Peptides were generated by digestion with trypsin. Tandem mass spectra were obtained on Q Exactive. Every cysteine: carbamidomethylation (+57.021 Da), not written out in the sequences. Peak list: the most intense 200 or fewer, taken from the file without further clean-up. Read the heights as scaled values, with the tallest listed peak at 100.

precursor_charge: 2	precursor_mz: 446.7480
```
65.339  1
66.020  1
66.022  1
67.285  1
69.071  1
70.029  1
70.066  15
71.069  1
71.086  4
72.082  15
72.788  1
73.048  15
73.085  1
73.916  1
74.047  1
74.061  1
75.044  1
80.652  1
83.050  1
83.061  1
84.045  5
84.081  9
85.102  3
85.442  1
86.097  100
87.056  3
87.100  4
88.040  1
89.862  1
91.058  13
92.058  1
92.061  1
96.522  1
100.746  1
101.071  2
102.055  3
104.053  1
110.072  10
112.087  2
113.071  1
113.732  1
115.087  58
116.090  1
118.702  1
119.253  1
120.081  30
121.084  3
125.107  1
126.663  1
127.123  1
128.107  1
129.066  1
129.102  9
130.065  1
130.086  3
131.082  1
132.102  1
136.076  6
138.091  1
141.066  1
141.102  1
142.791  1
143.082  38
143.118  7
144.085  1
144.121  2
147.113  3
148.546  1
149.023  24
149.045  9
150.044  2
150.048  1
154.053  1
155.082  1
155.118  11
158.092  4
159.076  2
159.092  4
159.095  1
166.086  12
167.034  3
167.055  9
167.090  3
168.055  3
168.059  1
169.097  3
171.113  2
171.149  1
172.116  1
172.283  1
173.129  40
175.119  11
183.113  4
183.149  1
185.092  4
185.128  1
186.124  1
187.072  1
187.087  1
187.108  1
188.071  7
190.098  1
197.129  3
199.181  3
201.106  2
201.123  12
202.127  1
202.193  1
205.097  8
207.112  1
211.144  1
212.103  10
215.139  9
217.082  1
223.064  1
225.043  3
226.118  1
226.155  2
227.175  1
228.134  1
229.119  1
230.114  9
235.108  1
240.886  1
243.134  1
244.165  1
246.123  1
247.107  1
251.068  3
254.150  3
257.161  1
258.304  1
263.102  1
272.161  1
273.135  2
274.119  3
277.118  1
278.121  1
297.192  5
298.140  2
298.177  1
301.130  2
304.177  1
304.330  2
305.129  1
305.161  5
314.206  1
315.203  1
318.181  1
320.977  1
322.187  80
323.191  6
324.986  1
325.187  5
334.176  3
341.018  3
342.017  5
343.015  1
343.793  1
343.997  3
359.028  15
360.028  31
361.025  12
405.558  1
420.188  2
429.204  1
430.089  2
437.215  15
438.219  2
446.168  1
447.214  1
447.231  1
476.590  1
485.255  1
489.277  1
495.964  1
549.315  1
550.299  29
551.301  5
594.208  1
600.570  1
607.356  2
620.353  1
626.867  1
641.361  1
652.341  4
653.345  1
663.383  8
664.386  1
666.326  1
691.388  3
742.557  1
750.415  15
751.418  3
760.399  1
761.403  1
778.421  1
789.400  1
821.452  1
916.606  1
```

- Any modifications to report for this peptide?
  No, there is none to report.

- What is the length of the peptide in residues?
  The peptide has 8 residues.

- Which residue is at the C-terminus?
  Arginine, written R.

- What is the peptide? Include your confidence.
  AASIIDFR
Certainty: very high
Other possibilities: nothing close

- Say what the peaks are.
  175.12 y1, 322.19 y2, 437.22 y3, 550.30 y4, 663.38 y5, 750.42 y6, 821.45 y7, 143.08 b2, 230.11 b3, 158.09 y1-17, 304.18 y2-18, 305.16 y2-17, 420.19 y3-17, 212.10 b3-18, 325.19 b4-18, 115.09 a2, 131.08 internal AS-28, 141.07 internal AS-18, 159.08 internal AS, 173.13 internal SI-28, 183.11 internal SI-18, 199.18 internal II-28, 201.12 internal SI, 227.18 internal II, 229.12 internal ID, 235.11 internal DF-28, 254.15 internal ASI-18, 263.10 internal DF, 272.16 internal ASI, 314.21 internal SII, 86.10 Imm-L/I, 88.04 Imm-D, 112.09 Imm-R-17, 120.08 Imm-F, 87.10 Imm-L/I M+1, 116.09 a2 M+1, 121.08 Imm-F M+1, 144.09 b2 M+1, 159.10 y1-17 M+1, 202.13 internal SI M+1, 323.19 y2 M+1, 438.22 y3 M+1, 551.30 y4 M+1, 664.39 y5 M+1, 751.42 y6 M+1